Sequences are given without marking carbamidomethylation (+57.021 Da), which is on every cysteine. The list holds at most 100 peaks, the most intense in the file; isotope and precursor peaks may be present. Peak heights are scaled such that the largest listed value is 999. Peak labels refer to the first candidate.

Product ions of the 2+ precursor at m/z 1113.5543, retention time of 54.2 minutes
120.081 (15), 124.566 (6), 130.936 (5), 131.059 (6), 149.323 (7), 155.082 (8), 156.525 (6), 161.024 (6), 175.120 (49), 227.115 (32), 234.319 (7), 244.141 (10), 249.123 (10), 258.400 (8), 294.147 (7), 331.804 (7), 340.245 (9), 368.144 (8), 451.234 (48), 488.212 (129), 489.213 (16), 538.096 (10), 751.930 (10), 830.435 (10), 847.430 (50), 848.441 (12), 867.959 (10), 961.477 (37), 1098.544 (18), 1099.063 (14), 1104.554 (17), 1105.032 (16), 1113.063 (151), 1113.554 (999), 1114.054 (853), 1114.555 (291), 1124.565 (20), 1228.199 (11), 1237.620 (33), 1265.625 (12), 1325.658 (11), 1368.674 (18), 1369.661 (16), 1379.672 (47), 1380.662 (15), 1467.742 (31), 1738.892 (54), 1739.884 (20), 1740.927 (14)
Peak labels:
175.12,y1
451.23,y3
847.43,y7
961.48,y8
1237.62,y10
1368.67,y11
1467.74,y12
1738.89,y15
244.14,b2
488.21,b4
1265.63,b11
1379.67,b12
227.12,b2-NH3
1104.55,precursor-H2O^2
1105.03,precursor-NH3^2
1113.55,precursor^2
155.08,PG internal
120.08,Imm-F
489.21,b4 M+1
848.44,y7 M+1
1114.05,precursor^2 M+1
1114.56,precursor^2 M+2
1739.88,y15 M+1
First choice: SREN[+0.9840]LSAVMLYNPGLEFER
Certainty: 99%
Theoretical neutral mass: 2225.0787 Da; Intensity explained: 88%; Backbone bonds with an ion: 9 of 18; Observed mass: 2225.094 Da; Order not shown by the fragments: S1-R2, E3-N4, L5-A7, L10-Y11, P13-E16, F17-E18

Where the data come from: Organism: Homo sapiens. Cleaved with trypsin. Precursor fragmentation: HCD.